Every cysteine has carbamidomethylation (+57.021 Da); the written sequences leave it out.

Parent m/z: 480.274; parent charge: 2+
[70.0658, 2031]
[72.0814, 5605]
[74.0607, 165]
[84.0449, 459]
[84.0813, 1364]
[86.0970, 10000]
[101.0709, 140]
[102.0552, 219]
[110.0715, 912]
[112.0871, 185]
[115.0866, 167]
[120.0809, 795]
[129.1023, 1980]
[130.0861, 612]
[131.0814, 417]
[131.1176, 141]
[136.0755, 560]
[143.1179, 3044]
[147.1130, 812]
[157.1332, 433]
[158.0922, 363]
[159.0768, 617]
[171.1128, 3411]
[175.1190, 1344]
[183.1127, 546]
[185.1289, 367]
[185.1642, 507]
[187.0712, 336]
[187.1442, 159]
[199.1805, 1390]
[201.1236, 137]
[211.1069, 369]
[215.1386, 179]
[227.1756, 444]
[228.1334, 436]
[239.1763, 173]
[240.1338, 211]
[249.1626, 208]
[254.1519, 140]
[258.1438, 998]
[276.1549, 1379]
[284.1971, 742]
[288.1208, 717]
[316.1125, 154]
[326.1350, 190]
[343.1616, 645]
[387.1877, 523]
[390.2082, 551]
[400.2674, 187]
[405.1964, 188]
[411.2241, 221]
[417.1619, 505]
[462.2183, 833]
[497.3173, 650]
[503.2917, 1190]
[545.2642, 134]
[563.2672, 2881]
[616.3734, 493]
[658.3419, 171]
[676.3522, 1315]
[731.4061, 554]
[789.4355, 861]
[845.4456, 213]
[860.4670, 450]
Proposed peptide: VALITGEEK, probability 0.99
PTMs: none
Calculated monoisotopic mass: 958.5335 Da
Backbone bonds with an ion: 8 of 8
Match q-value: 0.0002
Observed mass: 958.533 Da
Order not fixed by the main ion series: none
Peak assignments:
mz,ion
72.0814,V immonium
74.0607,T immonium
84.0449,E-18 immonium
84.0813,K-17 immonium
86.0970,L/I immonium
102.0552,E immonium
129.1023,y1-18
130.0861,y1-17
131.0814,int(TG-28)
143.1179,a2
147.1130,y1
157.1332,int(AL-28)
159.0768,int(TG)
171.1128,b2
185.1289,int(AL)
187.0712,int(GE)
187.1442,int(IT-28)
199.1805,int(LI-28)
215.1386,int(IT)
227.1756,int(LI)
258.1438,y2-18
276.1549,y2
284.1971,b3
288.1208,int(TGE)
316.1125,int(GEE)
387.1877,y3-18
405.1964,y3
417.1619,int(TGEE)
462.2183,y4
563.2672,y5
658.3419,y6-18
676.3522,y6
789.4355,y7
860.4670,y8

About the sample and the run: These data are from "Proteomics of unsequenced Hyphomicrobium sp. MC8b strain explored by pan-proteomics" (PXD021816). In terms of species, the sample is from Hyphomicrobium sp. MC8b. Conditions of this sample: strain: MC8b; material: cells; medium: mineral minimal medium; time: exponential phase; genome: PRJEB40967. Peptides were generated by digestion with trypsin. Spectra were acquired on Q Exactive HF.